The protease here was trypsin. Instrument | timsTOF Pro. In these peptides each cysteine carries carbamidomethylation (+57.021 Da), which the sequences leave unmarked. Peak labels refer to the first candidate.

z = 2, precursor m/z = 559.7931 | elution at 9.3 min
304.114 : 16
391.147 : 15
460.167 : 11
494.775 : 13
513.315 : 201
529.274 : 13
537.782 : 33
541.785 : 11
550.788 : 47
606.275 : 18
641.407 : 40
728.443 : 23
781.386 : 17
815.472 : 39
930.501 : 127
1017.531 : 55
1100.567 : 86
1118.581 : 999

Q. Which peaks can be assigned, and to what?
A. 513.32 -> y5, 641.41 -> y6 +K, 728.44 -> y7 +S, 815.47 -> y8 +S, 930.50 -> y9 +D, 1017.53 -> y10 +S, 304.11 -> b3 +TSD, 391.15 -> b4 +S, 606.28 -> b6 +SK, 460.17 -> b5-H2O, 550.79 -> parent-H2O²⁺, 1118.58 -> parent

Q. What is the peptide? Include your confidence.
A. {"TSDSSKPLAGR": "99%"}

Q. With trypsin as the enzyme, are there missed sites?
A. There are none.

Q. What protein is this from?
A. Short chain dehydrogenase (CCNA_01728, A0A0H3C836), residues 2 to 12.

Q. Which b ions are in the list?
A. b3, b4 and b6.

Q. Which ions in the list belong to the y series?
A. y5, y6, y7, y8, y9 and y10.